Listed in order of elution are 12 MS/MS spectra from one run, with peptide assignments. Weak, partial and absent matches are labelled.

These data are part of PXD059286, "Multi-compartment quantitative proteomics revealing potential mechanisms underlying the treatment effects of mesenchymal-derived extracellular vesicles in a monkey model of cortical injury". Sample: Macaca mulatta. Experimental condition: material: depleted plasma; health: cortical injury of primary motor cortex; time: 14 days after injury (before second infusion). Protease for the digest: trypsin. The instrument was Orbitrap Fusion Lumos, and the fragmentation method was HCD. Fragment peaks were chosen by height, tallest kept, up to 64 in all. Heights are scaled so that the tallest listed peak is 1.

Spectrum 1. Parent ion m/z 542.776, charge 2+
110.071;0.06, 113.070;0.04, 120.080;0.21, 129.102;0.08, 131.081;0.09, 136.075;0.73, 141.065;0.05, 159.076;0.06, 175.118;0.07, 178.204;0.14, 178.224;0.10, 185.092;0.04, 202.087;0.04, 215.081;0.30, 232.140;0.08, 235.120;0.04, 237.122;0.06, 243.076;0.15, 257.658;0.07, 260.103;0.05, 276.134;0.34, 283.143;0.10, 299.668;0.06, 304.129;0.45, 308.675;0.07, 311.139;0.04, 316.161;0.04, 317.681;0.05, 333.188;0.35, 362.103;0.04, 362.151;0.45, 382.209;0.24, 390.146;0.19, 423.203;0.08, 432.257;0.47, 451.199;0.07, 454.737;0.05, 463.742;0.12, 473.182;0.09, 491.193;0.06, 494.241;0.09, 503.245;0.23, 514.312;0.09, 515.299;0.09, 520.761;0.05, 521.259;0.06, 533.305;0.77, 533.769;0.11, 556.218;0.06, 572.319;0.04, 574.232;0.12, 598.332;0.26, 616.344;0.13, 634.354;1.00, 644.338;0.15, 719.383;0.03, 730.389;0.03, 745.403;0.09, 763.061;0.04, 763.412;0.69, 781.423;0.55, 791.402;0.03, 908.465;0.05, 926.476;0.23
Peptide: GTYFT(-18.01)TVTGR
Estimated confidence: 0.70
Fragment annotation:
175.118,y1 +R
232.140,y2 +G
333.188,y3 +T
432.257,y4 +V
533.305,y5 +T
616.344,y6 +T(-18.01)
308.675,y6^2
763.412,y7 +F
382.209,y7^2
926.476,y8 +Y
463.742,y8^2
159.076,b2 +GT
316.161,y3-NH3
515.299,y5-H2O
598.332,y6-H2O
299.668,y6-H2O^2
745.403,y7-H2O
908.465,y8-H2O
454.737,y8-H2O^2
141.065,b2-H2O
304.129,b3-H2O
451.199,b4-H2O
131.081,a2
533.769,parent-H2O^2
185.092,internal T(-18.01)T
283.143,internal YF-CO
311.139,internal YF
120.080,imm. F
136.075,imm. Y

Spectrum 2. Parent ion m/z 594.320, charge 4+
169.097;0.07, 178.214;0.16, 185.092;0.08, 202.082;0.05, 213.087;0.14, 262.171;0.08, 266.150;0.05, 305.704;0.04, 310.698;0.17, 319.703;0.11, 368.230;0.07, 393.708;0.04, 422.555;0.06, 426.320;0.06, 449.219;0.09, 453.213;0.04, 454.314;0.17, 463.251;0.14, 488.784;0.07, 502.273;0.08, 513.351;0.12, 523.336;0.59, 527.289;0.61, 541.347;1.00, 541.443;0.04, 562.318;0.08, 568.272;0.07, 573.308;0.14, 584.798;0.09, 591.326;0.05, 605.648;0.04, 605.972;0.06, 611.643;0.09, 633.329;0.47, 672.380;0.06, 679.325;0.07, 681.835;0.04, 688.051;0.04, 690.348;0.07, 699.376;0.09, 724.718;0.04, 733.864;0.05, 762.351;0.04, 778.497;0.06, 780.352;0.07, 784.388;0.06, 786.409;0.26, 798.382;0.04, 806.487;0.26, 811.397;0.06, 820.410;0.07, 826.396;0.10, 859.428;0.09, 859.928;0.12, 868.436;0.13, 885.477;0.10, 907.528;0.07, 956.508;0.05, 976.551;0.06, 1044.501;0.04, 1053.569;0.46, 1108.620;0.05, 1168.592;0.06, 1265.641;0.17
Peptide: RLAISPPATSNPDPAVSHVTNTK isolated at M+1
Estimated confidence: 0.99
Mods: none; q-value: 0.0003; Species: Macaca mulatta; Order taken from the database: R1-I4, T20-K23
Fragment annotation:
463.251,y4
562.318,y5 +V
699.376,y6 +H
786.409,y7 +S
393.708,y7^2
885.477,y8 +V
956.508,y9 +A
1053.569,y10 +P
527.289,y10^2
1168.592,y11 +D
584.798,y11^2
1265.641,y12 +P
633.329,y12^2
422.555,y12^3
690.348,y13^2 +N
733.864,y14^2 +S
784.388,y15^2 +T
868.436,y17^2 +PA
611.643,y18^3 +P
454.314,b4
541.347,b5 +S
319.703,b6^2 +P
368.230,b7^2 +P
806.487,b8 +A
907.528,b9 +T
1108.620,b11 +SN
681.835,y13-NH3^2
811.397,y16-NH3^2
859.428,y17-H2O^2
859.928,y17-NH3^2
523.336,b5-H2O
262.171,b5-H2O^2
310.698,b6-H2O^2
976.551,b10-H2O
488.784,b10-H2O^2
426.320,a4
513.351,a5
778.497,a8
169.097,internal PA
185.092,internal SP
202.082,internal SN
213.087,internal PD
266.150,internal PPA
568.272,internal PPATSN
591.326,internal PAVSHV

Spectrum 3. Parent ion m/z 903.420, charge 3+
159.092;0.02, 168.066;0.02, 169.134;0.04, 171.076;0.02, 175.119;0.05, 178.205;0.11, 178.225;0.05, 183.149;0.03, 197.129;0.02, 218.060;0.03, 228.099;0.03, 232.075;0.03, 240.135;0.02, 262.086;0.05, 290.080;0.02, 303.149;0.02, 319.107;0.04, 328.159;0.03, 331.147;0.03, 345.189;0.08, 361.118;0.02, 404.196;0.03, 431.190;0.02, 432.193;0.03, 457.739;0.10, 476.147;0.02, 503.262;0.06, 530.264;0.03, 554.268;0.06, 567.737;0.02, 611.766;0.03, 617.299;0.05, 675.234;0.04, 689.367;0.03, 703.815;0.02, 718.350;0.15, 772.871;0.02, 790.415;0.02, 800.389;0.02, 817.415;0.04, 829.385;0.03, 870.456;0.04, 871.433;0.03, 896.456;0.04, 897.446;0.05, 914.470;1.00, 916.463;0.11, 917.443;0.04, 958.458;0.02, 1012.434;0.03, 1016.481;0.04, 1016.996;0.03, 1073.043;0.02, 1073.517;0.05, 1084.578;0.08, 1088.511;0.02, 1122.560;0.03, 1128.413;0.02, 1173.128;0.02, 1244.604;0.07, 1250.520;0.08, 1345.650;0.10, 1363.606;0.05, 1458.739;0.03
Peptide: AC(+57.02)EDAQKTC(+57.02)SVITC(+57.02)GIPVTNGTP(+15.99)GR
Estimated confidence: 0.75
Fragment annotation:
175.119,y1 +R
345.189,y3 +P(+15.99)G
503.262,y5 +GT
617.299,y6 +N
718.350,y7 +T
817.415,y8 +V
914.470,y9 +P
457.739,y9^2
1084.578,y11 +GI
1244.604,y12 +C(+57.02)
1345.650,y13 +T
1458.739,y14 +I
232.075,b2 +AC(+57.02)
361.118,b3 +E
476.147,b4 +D
675.234,b6 +AQ
1250.520,b11
1363.606,b12 +I
328.159,y3-NH3
800.389,y8-NH3
896.456,y9-H2O
897.446,y9-NH3
1073.043,y20-NH3^2
169.134,internal PV-CO
171.076,internal P(+15.99)G
197.129,internal PV
218.060,internal C(+57.02)G
262.086,internal TC(+57.02)
290.080,internal C(+57.02)E
319.107,internal TC(+57.02)G
331.147,internal C(+57.02)GI
432.193,internal ITC(+57.02)G

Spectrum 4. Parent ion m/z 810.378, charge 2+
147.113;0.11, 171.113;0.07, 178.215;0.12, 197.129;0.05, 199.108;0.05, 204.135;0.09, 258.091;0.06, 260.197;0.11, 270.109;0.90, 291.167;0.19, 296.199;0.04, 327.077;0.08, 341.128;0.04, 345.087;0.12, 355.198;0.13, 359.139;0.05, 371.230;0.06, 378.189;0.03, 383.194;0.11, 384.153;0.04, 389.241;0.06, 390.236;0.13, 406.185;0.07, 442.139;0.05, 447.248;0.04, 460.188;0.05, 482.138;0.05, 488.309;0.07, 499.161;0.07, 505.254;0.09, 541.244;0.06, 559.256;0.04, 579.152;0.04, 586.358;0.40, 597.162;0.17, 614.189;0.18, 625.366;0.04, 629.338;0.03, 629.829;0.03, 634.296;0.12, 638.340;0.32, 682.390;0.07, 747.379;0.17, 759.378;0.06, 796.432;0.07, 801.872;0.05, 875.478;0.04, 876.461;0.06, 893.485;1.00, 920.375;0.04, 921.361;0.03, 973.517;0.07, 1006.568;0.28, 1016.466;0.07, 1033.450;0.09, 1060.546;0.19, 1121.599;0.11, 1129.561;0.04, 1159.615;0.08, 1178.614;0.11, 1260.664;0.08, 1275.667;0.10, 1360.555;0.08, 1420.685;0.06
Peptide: C(+39.99)SNPGDLPNGHVEIK
Estimated confidence: 0.70
Fragment annotation:
147.113,y1 +K
260.197,y2 +I
389.241,y3 +E
488.309,y4 +V
625.366,y5 +H
682.390,y6 +G
796.432,y7 +N
893.485,y8 +P
447.248,y8^2
1006.568,y9 +L
1121.599,y10 +D
1178.614,y11 +G
1275.667,y12 +P
638.340,y12^2
345.087,b3 +C(+39.99)SN
442.139,b4 +P
499.161,b5 +G
614.189,b6 +D
1360.555,b13
371.230,y3-H2O
875.478,y8-H2O
876.461,y8-NH3
629.338,y12-H2O^2
629.829,y12-NH3^2
327.077,b3-H2O
482.138,b5-NH3
597.162,b6-NH3
801.872,parent-NH3^2
270.109,internal PGD
383.194,internal PGDL
384.153,internal NPGD
406.185,internal PNGH
505.254,internal PNGHV
634.296,internal PNGHVE

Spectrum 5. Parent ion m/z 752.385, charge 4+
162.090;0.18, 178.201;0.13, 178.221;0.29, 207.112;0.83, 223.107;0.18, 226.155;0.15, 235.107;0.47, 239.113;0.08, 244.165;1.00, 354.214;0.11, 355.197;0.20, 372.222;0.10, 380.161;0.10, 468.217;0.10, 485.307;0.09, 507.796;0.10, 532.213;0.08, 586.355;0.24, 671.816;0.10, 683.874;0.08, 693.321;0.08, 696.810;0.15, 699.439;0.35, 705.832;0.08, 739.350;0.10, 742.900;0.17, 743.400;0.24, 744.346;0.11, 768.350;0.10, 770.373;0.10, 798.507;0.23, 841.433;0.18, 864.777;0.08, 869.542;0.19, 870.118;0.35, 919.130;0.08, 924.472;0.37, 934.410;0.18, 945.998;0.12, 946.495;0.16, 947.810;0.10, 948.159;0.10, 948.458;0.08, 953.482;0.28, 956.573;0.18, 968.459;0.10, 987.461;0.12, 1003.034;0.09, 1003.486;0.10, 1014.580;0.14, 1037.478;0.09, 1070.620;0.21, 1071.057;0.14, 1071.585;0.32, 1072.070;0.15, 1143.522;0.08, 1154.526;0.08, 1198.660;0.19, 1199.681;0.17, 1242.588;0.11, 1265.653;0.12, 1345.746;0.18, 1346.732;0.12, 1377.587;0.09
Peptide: FSYSSGHVHLSSENKFQNSAVLTIQPK isolated at M+1
Estimated confidence: 0.98
Mods: none; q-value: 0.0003; Species: Macaca mulatta; Order taken from the database: S4-L10, S11-K15, F16-Q17, P26-K27
Fragment annotation:
244.165,y2 +PK
372.222,y3 +Q
485.307,y4 +I
586.355,y5 +T
699.439,y6 +L
798.507,y7 +V
869.542,y8 +A
956.573,y9 +S
1070.620,y10 +N
1345.746,y12 +FQ
945.998,y17^2
870.118,y24^3
924.472,y25^3 +Y
953.482,y26^3 +S
235.107,b2 +FS
968.459,b17^2
226.155,y2-H2O
354.214,y3-H2O
355.197,y3-NH3
380.161,b3-H2O
207.112,a2
946.495,y17^2 iso1

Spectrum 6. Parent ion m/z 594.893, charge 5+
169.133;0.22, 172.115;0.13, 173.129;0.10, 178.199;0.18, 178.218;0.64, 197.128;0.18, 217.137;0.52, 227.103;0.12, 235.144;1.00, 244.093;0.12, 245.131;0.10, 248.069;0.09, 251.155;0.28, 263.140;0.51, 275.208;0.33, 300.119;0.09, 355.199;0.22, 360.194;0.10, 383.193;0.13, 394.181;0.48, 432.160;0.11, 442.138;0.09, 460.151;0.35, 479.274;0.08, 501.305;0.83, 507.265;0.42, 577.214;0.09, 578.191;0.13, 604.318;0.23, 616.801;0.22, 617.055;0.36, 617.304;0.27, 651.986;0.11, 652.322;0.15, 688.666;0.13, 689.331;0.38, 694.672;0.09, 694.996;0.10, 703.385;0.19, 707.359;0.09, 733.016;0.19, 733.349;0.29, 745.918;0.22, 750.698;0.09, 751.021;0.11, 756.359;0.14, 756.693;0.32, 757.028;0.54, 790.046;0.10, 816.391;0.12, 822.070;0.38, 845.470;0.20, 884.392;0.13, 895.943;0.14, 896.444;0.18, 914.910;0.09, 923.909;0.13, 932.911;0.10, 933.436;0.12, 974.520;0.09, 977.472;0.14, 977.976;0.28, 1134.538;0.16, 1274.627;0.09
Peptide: YVMLPVADQYN(+0.98)C(+57.02)IKHYEGSTVPEKK
Estimated confidence: 0.95
Mods: deamidation on N11 and carbamidomethylation on C12; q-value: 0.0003; Order taken from the database: Y1-V2, N11-Y16, G18-V21, P22-E23
Fragment annotation:
275.208,y2 +KK
501.305,y4 +PE
251.155,y4^2
845.470,y8
974.520,y9 +E
895.943,y15^2
977.472,y16^2 +Y
651.986,y16^3
694.672,y17^3 +Q
733.016,y18^3 +D
1134.538,y19^2 +A
756.693,y19^3
822.070,y21^3 +PV
263.140,b2 +YV
394.181,b3 +M
507.265,b4 +L
604.318,b5 +P
703.385,b6 +V
245.131,b2-H2O
235.144,a2
169.133,internal PV-CO
197.128,internal PV
227.103,internal PE
244.093,internal DQ
355.199,internal PEK
383.193,internal PVAD
652.322,y16^3 iso1
733.349,y18^3 iso1
757.028,y19^3 iso1
896.444,y15^2 iso1
977.976,y16^2 iso1

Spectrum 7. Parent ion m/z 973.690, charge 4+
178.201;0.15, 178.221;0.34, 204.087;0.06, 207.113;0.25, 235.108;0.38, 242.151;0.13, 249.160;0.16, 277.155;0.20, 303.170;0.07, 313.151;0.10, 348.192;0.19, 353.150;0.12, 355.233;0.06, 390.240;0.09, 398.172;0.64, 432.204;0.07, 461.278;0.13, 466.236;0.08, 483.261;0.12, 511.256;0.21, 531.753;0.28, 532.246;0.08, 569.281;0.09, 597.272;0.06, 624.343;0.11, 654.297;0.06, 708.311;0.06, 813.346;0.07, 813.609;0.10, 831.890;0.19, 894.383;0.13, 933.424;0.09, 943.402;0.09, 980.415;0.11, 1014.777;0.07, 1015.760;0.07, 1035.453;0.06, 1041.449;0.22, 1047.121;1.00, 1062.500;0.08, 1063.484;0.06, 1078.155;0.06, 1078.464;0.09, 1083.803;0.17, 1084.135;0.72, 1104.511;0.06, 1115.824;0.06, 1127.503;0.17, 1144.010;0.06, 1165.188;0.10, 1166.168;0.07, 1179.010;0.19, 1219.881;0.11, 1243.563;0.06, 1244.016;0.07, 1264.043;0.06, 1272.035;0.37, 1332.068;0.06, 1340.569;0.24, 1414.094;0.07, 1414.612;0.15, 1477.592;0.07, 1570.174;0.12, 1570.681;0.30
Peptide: YAYLLQPSQFHGEAC(+57.02)NFSDKEVEDC(+57.02)VTNRPC(+57.02)R isolated at M+1
Estimated confidence: 0.90
Mods: carbamidomethylation on C15, carbamidomethylation on C25 and carbamidomethylation on C31; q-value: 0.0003; Species: Macaca mulatta; Order taken from the database: Y1-A2, S8-Q9, G12-E13, A14-C15, N16-D19, K20-E21, V22-D24, C25-R29, P30-R32
Fragment annotation:
432.204,y3 +PC(+57.02)R
1062.500,y8
531.753,y8^2
831.890,y13^2
1063.484,y17^2
1179.010,y19^2 +AC(+57.02)
1272.035,y21^2 +GE
1340.569,y22^2 +H
1414.094,y23^2 +F
1014.777,y25^3 +SQ
1570.174,y26^2 +P
1047.121,y26^3
1127.503,y28^3 +LQ
1165.188,y29^3 +L
235.108,b2 +YA
398.172,b3 +Y
511.256,b4 +L
624.343,b5 +L
1243.563,b21^2
1332.068,y22-NH3^2
207.113,a2
483.261,a4
242.151,internal LQ
249.160,internal YL-CO
277.155,internal YL
313.151,internal QPS
348.192,internal AYL
355.233,internal LLQ
390.240,internal YLL
461.278,internal AYLL
654.297,internal PSQFHG
1570.681,y26^2 iso1

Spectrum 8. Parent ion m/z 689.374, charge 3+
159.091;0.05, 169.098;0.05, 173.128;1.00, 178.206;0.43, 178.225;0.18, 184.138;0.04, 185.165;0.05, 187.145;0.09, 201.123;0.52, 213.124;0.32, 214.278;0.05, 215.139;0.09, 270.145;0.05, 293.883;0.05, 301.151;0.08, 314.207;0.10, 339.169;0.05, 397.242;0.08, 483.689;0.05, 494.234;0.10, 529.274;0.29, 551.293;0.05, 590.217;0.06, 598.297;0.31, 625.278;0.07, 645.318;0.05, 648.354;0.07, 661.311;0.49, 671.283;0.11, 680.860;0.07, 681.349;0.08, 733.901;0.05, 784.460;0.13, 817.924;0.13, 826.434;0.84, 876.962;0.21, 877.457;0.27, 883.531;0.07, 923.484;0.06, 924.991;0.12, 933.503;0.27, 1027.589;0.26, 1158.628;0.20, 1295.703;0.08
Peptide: TVLTPATSHMGSVTIRIPAN
Estimated confidence: 0.90
Mods: none; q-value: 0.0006; Order taken from the database: T1-V2, P5-S8, G11-S12, T14-I17, P18-N20
Fragment annotation:
301.151,y3 +PAN
784.460,y7
883.531,y8 +V
1027.589,y10 +GS
1158.628,y11 +M
1295.703,y12 +H
648.354,y12^2
826.434,y16^2
876.962,y17^2 +T
933.503,y18^2 +L
201.123,b2 +TV
314.207,b3 +L
924.991,y18-NH3^2
397.242,b4-H2O
817.924,b16-H2O^2
923.484,b18-NH3^2
173.128,a2
169.098,internal PA
187.145,internal LT-CO
215.139,internal LT
270.145,internal TPA
494.234,internal PATSH
625.278,internal PATSHM
877.457,y17^2 iso1

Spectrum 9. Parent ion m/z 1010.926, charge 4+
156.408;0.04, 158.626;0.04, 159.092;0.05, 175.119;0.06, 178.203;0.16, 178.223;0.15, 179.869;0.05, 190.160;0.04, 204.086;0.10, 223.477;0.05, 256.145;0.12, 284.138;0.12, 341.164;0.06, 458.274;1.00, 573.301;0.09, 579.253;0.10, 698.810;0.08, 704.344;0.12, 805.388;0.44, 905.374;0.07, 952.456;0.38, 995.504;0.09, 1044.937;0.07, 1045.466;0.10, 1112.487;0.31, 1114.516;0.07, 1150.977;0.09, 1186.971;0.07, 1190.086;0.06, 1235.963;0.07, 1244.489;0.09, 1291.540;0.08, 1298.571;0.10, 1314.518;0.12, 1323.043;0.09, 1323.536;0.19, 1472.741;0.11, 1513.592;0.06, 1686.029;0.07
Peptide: TPENHPNDDLTM(+15.99)NYC(+57.02)RNPDADTGPWC(+57.02)FTMDPSVR isolated at M+1
Estimated confidence: 0.80
Fragment annotation:
175.119,y1 +R
458.274,y4 +PSV
573.301,y5 +D
704.344,y6 +M
805.388,y7 +T
952.456,y8 +F
1112.487,y9 +C(+57.02)
1298.571,y10 +W
579.253,b5
905.374,b8 +PND
1044.937,b17^2
1150.977,b19^2 +PD
1323.043,b23^2
1314.518,b23-NH3^2
256.145,internal PW-CO
284.138,internal PW
341.164,internal GPW
159.092,imm. W
1323.536,b23^2 iso1

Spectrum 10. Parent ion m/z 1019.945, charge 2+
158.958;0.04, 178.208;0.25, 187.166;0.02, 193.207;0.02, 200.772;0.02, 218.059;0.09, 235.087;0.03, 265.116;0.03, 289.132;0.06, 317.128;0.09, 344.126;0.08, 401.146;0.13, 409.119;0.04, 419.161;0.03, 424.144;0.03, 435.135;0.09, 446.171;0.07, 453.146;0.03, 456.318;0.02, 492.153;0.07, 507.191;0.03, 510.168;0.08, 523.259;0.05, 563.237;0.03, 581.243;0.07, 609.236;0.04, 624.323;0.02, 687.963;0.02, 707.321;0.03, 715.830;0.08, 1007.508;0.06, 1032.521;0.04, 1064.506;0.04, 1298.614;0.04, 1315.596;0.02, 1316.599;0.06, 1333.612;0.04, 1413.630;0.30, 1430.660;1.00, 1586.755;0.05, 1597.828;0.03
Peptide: EYC(+57.02)GVPGD(-18.01)GDEELLRFSN
Estimated confidence: 0.20
Runners-up: EYC(+57.02)GVPGDGD(-18.01)EELLRFSN (0.20)
Fragment annotation, taking the likeliest candidate:
523.259,y4
1007.508,y8
1333.612,y12
1430.660,y13 +P
715.830,y13^2
1586.755,y15 +GV
453.146,b3 +EYC(+57.02)
510.168,b4 +G
609.236,b5 +V
1315.596,y12-H2O
1316.599,y12-NH3
1413.630,y13-NH3
707.321,y13-NH3^2
435.135,b3-H2O
492.153,b4-H2O
265.116,a2
581.243,a5
218.059,internal C(+57.02)G
317.128,internal C(+57.02)GV

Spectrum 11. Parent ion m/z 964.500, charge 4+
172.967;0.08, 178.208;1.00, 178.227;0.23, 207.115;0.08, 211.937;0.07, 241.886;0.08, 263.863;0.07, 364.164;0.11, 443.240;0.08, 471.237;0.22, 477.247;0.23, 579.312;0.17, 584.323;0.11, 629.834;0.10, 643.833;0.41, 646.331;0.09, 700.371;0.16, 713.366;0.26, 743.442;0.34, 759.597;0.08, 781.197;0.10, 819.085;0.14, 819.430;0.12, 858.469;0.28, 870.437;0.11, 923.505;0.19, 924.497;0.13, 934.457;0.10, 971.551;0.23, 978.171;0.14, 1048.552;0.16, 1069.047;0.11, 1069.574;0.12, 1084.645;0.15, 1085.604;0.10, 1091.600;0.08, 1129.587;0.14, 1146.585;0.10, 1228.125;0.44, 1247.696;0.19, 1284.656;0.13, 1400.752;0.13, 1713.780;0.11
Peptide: SFVHLEPLPHELPC(+57.02)GQTQTVQAHYILN(+0.98)GGALQGLK isolated at M+1
Estimated confidence: 0.90
Mods: carbamidomethylation on C14 and deamidation on N27; Order taken from the database: S1-H4, P7-L8, P9-H10, P13-H23, G28-K35
Fragment annotation:
743.442,y8
858.469,y9 +N(+0.98)
971.551,y10 +L
1084.645,y11 +I
1247.696,y12 +Y
1228.125,y23^2
819.085,y23^3
1284.656,y24^2 +L
471.237,b4
584.323,b5 +L
713.366,b6 +E
923.505,b8 +PL
579.312,b10^2 +PH
643.833,b11^2 +E
700.371,b12^2 +L
207.115,a2
443.240,a4
364.164,internal PHE
477.247,internal HLEP

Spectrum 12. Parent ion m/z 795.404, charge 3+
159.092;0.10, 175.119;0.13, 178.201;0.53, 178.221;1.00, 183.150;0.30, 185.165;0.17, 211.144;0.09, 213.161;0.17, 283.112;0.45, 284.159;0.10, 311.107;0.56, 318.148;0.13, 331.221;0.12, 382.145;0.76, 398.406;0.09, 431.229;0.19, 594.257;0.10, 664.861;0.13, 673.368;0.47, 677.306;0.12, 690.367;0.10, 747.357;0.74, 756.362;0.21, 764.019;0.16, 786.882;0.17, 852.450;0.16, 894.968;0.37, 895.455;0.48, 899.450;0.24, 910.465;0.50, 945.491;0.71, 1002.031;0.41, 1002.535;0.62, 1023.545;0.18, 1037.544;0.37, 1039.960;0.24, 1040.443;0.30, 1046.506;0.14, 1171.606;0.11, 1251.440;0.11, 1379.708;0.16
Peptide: none found